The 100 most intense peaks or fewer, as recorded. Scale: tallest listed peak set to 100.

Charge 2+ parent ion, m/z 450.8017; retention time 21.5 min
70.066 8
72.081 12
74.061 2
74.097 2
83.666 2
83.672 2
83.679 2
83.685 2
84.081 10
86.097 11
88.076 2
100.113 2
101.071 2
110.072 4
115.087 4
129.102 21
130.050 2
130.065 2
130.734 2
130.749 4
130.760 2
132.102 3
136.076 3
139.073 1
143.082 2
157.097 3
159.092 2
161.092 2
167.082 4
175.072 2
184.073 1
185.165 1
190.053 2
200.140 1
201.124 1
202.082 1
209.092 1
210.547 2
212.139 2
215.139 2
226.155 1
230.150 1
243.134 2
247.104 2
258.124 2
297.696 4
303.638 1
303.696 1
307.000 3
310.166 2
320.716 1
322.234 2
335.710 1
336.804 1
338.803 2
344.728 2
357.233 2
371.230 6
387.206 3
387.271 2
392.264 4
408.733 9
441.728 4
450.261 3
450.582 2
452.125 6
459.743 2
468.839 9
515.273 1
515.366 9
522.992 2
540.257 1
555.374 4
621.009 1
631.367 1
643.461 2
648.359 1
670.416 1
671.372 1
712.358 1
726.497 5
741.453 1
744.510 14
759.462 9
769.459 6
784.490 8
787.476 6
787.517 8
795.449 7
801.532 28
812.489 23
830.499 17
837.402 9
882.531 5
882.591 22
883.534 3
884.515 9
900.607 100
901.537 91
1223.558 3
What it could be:
* VGTKKRVL: 99%
Precursor mass error: -3.1 ppm
Explained intensity: 21%
Bond coverage: 6 of 7
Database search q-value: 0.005
Protein match: Large ribosomal subunit protein uL3 (RPL3, P39023)
Species: Homo sapiens
Neutral mass: 899.589 Da
Residues the ladder does not order: R6-V7
Fragment matches:
801.532: y7+
129.102: a2+
744.510: y6+
72.081: V immonium
86.097: L/I immonium
84.081: K-NH3 immonium
515.366: y4+
726.497: y6-H2O+
392.264: y7-H2O++
132.102: y1+
157.097: b2+
643.461: y5+
74.061: T immonium
387.271: y3+
322.234: y5++
230.150: a3+

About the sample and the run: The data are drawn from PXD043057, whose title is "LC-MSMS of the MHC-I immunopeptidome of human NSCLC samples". Organism(s): Homo sapiens. Prep note: protease digestion skipped. Mass spectrometer used: orbitrap.